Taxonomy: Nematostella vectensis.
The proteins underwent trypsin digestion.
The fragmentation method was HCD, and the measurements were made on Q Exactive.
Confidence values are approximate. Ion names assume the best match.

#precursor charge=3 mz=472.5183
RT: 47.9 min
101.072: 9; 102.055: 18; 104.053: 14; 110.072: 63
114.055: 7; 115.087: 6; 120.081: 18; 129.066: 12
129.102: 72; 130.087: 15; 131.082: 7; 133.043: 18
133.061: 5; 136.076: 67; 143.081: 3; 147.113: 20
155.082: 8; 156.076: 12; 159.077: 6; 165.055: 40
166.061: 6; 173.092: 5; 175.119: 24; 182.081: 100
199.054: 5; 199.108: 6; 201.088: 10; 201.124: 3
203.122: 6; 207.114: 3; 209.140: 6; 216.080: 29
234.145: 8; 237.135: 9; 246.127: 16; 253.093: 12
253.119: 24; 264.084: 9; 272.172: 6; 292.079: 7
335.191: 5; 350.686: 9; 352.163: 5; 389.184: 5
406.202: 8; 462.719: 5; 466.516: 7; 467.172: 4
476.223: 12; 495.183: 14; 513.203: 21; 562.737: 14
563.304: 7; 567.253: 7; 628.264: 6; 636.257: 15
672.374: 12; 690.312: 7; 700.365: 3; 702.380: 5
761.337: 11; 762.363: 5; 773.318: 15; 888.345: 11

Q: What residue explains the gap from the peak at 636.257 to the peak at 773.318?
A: Subtraction gives 137.061, which matches the residue mass of histidine (H) (137.059).

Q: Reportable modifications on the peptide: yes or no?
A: Yes, the peptide bears carbamidomethylation on C1 and carbamidomethylation on C7.

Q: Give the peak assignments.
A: y1 +R at 175.119, y3 +WD at 476.223, y4 +C(+57.02) at 636.257, y5 +H at 773.318, y6 +D at 888.345, y7^2 +H at 513.203, y8^2 +V at 562.737, y9^2 +M at 628.264, b2 +C(+57.02)M at 292.079, a1 at 133.043, a2 at 264.084, precursor-H2O^3 at 466.516, internal VHD at 352.163, immonium M at 104.053, immonium H at 110.072

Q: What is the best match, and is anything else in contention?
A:
1. C(+57.02)MVHDHC(+57.02)WDR (0.99)